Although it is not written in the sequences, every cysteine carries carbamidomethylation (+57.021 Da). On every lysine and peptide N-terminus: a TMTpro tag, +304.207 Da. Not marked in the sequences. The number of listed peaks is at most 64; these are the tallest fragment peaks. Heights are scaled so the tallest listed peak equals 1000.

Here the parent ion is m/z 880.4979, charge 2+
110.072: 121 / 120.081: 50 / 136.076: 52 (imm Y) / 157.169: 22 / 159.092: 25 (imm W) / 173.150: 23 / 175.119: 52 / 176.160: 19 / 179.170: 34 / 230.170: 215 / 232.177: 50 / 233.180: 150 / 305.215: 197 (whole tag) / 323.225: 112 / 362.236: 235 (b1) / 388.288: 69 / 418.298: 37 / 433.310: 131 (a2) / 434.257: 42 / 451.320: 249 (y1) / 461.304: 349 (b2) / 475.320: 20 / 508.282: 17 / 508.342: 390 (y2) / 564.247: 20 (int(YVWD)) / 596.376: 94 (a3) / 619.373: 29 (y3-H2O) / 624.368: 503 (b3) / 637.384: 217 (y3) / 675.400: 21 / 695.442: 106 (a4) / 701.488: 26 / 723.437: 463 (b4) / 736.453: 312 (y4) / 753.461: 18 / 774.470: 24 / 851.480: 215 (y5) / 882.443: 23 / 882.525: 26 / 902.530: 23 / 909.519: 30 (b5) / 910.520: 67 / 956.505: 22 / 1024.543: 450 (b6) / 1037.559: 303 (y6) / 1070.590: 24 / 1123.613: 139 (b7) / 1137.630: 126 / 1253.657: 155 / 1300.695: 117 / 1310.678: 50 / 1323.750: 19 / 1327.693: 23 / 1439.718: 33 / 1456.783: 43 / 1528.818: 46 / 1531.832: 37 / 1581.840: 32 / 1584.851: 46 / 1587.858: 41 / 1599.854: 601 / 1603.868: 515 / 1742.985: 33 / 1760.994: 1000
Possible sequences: {"GVYVWDVEGK": "very strong"}
Formula: C70[13C]14H128N14[15N]4O22
Calculated mass: 1758.9802 Da
Explained intensity: 52%
Taxon: Python bivittatus
Neutral mass: 1758.981 Da
Residues whose order the peaks leave open: none

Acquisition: The sample was obtained from Python bivittatus. Sample conditions: material: heart ventricle tissue; mixed: pooled feeding timepoints (TMT multiplex). Digestion enzyme: trypsin. The spectra were recorded on Q Exactive HF-X. Fragment peaks have been charge-reduced to 1+ wherever their charge could be determined.